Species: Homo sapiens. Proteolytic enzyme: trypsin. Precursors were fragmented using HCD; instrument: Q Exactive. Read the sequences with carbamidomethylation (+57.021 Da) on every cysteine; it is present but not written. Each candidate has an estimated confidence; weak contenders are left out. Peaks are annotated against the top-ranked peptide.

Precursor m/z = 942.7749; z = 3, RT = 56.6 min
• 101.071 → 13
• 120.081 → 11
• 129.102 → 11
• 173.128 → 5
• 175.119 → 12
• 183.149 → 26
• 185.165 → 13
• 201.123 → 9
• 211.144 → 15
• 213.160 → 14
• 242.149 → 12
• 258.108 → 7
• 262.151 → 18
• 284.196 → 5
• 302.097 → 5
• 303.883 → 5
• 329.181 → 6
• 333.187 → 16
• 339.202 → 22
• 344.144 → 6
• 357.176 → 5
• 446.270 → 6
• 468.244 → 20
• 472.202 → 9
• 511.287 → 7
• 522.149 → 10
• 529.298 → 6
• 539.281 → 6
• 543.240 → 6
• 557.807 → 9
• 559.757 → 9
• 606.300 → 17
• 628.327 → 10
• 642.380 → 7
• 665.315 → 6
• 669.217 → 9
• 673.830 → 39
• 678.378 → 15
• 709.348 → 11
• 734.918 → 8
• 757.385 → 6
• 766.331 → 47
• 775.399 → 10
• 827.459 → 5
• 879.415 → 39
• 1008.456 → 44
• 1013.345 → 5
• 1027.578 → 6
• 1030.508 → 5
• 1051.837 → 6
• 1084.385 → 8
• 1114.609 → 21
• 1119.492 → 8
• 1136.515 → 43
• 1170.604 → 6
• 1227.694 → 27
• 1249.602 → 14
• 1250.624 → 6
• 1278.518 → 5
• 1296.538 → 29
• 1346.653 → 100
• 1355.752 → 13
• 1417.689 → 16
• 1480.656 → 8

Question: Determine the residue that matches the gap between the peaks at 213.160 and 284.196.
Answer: Delta = 71.036; match: alanine (A) (residue mass 71.037).

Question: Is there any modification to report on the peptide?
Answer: Reportable modification: yes; oxidation on M10.

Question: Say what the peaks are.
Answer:
175.12  y1 +R
262.15  y2 +S
333.19  y3 +A
446.27  y4 +L
606.30  y5 +C
766.33  y6 +C
879.42  y7 +I
1008.46  y8 +E
1136.52  y9 +Q
1249.60  y10 +L
1346.65  y11 +P
673.83  y11²⁺
1417.69  y12 +A
709.35  y12²⁺
213.16  b2 +LV
284.20  b3 +A
628.33  b7
775.40  b8 +F
1296.54  b13
1480.66  b15 +IA
1119.49  y9-NH3
559.76  y9-H2O²⁺
665.32  y11-NH3²⁺
539.28  b6-H2O
757.39  b8-H2O
1278.52  b13-H2O
185.17  a2
183.15  PL-CO internal
211.14  PL internal
242.15  LQ internal
258.11  QE internal
339.20  PLQ internal
357.18  GDIA internal
468.24  PLQE internal
101.07  immonium Q
120.08  immonium F

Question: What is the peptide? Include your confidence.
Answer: LVATDGAFSM[Oxidation]DGDIAPLQEICCLASR
Confidence: 99%

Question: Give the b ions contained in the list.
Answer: b2, b3, b7, b8, b13 and b15.

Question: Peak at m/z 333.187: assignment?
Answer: m/z 333.187 is assigned as y3, that is, the last 3 residues (ASR), charge 1+.

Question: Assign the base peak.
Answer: You are looking at y11 at m/z 1346.653, which corresponds to the last 11 residues (PLQEICCLASR), charge 1+.